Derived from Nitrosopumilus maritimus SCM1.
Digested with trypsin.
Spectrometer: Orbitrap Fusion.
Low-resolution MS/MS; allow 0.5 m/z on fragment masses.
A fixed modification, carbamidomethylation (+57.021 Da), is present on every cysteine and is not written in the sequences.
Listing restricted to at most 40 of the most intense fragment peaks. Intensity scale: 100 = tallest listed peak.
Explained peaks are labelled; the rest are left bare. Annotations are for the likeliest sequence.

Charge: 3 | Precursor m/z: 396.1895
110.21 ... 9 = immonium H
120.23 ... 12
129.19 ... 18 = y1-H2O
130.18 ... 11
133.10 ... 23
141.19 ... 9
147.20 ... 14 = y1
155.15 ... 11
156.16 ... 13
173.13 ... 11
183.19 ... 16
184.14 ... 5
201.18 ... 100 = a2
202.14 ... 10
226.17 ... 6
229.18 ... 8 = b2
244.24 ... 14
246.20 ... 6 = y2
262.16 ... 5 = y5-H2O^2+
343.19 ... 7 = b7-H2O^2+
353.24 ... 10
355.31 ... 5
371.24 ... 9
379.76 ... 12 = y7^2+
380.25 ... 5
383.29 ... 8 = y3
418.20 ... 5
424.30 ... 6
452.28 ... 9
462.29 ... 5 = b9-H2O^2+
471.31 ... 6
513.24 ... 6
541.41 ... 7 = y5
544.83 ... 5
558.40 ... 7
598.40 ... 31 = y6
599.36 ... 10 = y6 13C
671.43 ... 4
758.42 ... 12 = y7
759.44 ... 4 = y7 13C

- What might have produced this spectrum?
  {"DIEACGGTHVK": 0.99}

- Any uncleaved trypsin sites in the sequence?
  It has none.

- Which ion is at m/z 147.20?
  The ion observed at m/z 147.20 is y1. It represents the last residue (K), charge 1+.